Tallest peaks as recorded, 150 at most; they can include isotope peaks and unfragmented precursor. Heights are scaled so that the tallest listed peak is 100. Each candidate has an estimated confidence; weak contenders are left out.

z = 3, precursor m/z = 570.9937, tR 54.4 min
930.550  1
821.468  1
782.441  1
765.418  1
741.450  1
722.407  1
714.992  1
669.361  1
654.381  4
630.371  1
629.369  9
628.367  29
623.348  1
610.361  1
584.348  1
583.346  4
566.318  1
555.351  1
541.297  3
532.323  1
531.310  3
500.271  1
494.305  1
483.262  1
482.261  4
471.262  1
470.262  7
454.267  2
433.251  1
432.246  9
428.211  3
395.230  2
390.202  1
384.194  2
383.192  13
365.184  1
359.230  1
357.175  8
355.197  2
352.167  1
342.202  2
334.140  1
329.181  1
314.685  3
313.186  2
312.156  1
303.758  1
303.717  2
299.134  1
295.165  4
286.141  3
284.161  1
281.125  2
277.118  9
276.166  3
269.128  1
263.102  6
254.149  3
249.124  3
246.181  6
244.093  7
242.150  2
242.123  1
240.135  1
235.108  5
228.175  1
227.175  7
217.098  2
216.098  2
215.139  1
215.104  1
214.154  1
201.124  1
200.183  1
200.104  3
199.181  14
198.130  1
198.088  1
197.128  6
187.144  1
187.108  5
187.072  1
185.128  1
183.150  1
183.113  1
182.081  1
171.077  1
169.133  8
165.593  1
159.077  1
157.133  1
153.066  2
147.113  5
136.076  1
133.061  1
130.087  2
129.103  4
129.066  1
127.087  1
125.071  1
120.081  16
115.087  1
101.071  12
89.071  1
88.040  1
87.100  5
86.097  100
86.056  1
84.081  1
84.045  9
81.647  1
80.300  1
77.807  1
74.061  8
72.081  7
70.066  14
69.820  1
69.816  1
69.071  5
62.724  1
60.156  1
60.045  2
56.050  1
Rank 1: ILDQLAQSTIPVGEVK
Probability: 0.99
Modifications: none
Elemental formula: C76H131N19O25
Calculated mass: 1709.9564 Da
Precursor mass error: +1.7 ppm
Intensity explained: 76%
Backbone bonds with an ion: 12 of 15
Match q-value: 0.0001
Source protein: Aspartate-semialdehyde dehydrogenase (asd, A0A3F3GXW5)
Position in protein: 22-37
Observed mass: 1709.959 Da
Assigned peaks: 147.113 y1 | 74.061 y1^2 | 246.181 y2 | 432.246 y4 | 531.310 y5 | 628.367 y6 | 314.685 y6^2 | 741.450 y7 | 227.175 b2 | 342.202 b3 | 470.262 b4 | 583.346 b5 | 654.381 b6 | 782.441 b7 | 129.103 y1-H2O | 130.087 y1-NH3 | 610.361 y6-H2O | 566.318 b5-NH3 | 765.418 b7-NH3 | 199.181 a2 | 555.351 a5 | 157.133 internal-LA-CO | 159.077 internal-GE-CO | 169.133 internal-PV-CO | 185.128 internal-LA | 187.072 internal-GE | 187.144 internal-TI-CO | 197.128 internal-PV | 198.088 internal-QS-H2O | 200.104 internal-AQ | 214.154 internal-QL-CO | 215.139 internal-TI | 216.098 internal-QS | 242.150 internal-QL | 244.093 internal-DQ | 254.149 internal-PVG | 286.141 internal-VGE | 313.186 internal-QLA | 357.175 internal-LDQ | 383.192 internal-PVGE | 428.211 internal-DQLA | 482.261 internal-PVGEV | 60.045 immonium S | 70.066 immonium P | 72.081 immonium V | 84.045 immonium E-H2O | 84.081 immonium K-NH3 | 86.097 immonium L/I | 88.040 immonium D | 101.071 immonium Q | 87.100 immonium L/I+i | 198.130 internal-PV+i | 200.183 a2+i | 384.194 internal-PVGE+i | 433.251 y4+i | 471.262 b4+i | 483.262 internal-PVGEV+i | 584.348 b5+i | 629.369 y6+i | 630.371 y6+2i

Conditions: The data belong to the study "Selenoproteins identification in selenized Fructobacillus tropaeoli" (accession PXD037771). The biological material was derived from Fructobacillus tropaeoli. Digested with trypsin. Precursors were fragmented using HCD; instrument: Q Exactive HF.